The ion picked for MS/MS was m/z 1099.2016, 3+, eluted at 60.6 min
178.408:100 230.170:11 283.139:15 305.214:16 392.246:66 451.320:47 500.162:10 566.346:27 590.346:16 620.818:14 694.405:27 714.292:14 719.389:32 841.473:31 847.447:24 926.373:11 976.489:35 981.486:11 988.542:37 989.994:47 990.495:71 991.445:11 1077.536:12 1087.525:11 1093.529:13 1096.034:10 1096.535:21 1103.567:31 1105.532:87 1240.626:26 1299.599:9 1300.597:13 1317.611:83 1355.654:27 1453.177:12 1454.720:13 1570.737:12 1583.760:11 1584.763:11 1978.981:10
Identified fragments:
451.320  y(1) +K[TMTpro]
566.346  y(2) +D
694.405  y(3) +Q
841.473  y(4) +F
988.542  y(5) +F
1103.567  y(6) +D
1240.626  y(7) +H
620.818  y(7)++
1355.654  y(8) +D
1454.720  y(9) +V
1583.760  y(10) +E
1978.981  y(14)
989.994  y(14)++
1096.034  y(16)++ +PD
392.246  b(1) +[TMTpro]-S
590.346  b(3) +PT
719.389  b(4) +E
847.447  b(5) +Q
976.489  b(6) +E
1105.532  b(7) +E
1317.611  b(9) +PD
981.486  y(14)-NH3++
1087.525  b(7)-H2O
1299.599  b(9)-H2O
1300.597  b(9)-NH3
1077.536  a(7)
1093.529  p-NH3+++
283.139  int(PAN)
714.292  int(PTEQEE)
305.214  intact tag
990.495  y(14)++ 13C
1096.535  y(16)++ 13C
1584.763  y(10) 13C
Interpretation: [TMTpro]-SPTEQEEPDPANLEVDHDFFQDK[TMTpro]
Confidence in the match: 0.99
Modified residues: a TMTpro tag on the N-terminus and a TMTpro tag on K23; Matched intensity: 85%; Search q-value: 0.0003; Organism: Homo sapiens; Neutral mass: 3294.583 Da; Order not fixed by the main ion series: P2-T3, P8-D9, P10-L13

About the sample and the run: Organism(s): Homo sapiens. Sample conditions: strain: HCT116; material: cell lysate; extract: soluble fraction after 48-58 °C heat gradient; multiplexed treatments: water control, O-acetyl-ADP-ribose, ADP-ribose, nicotinamide, NAD, AMP (1 mM each). Peptides were generated by digestion with trypsin. The measurements used Orbitrap Fusion Lumos as the mass spectrometer and HCD for fragmentation.